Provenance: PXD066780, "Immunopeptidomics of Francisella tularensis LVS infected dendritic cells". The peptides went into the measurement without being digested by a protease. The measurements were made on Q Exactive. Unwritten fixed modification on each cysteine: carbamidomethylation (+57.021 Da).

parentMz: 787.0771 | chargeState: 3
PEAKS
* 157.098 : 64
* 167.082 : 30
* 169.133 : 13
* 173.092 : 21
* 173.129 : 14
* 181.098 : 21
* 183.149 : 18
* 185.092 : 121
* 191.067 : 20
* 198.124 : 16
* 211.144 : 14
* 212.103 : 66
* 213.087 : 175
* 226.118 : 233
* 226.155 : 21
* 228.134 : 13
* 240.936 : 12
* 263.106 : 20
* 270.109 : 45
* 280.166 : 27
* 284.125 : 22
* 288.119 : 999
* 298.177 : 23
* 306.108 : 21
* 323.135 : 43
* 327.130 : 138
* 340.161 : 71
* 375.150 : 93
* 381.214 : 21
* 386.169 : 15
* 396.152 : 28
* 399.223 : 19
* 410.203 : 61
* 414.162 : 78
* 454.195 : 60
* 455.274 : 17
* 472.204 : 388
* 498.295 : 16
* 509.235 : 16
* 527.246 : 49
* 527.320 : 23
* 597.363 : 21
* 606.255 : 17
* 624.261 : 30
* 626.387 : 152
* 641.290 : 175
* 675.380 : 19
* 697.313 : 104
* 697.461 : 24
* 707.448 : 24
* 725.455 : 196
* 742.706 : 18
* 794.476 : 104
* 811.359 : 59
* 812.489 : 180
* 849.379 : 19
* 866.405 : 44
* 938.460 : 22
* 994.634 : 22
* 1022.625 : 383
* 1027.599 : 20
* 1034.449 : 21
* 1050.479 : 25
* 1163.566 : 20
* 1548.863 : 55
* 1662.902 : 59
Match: KPTVTVVSPLPNDSINPQPSPDG - near certain, 99%
Formula: C103H167N27O36; Precursor error: +1.2 ppm; Intensity explained: 90%; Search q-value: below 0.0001; Protein match: Protein EVI2B (Evi2b, Q8VD58); Protein's organism: Mus musculus; Observed mass: 2358.209 Da
Fragment assignments: 157.098: internal SP-28; 167.082: internal SP-18; 183.149: internal PL-28; 185.092: internal SP; 191.067: y2; 198.124: internal PQ-28; 211.144: internal PL; 212.103: internal PN; 213.087: internal PD; 226.118: internal PQ; 226.155: b2; 228.134: internal IN; 270.109: y3-18; 280.166: internal PTV-18; 288.119: y3; 298.177: internal PTV; 327.130: internal PND; 340.161: internal NPQ; 375.150: y4; 399.223: internal PTVT; 410.203: internal PQPS; 414.162: internal PNDS; 454.195: y5-18; 455.274: b9^2; 472.204: y5; 498.295: internal PTVTV; 527.246: internal PNDSI; 527.320: b5; 597.363: internal PTVTVV; 626.387: b6; 641.290: internal PNDSIN; 697.313: y7; 697.461: a7; 707.448: b7-18; 725.455: b7; 794.476: b8-18; 811.359: y8; 812.489: b8; 994.634: a10; 1022.625: b10; 1548.863: b15; 1662.902: b16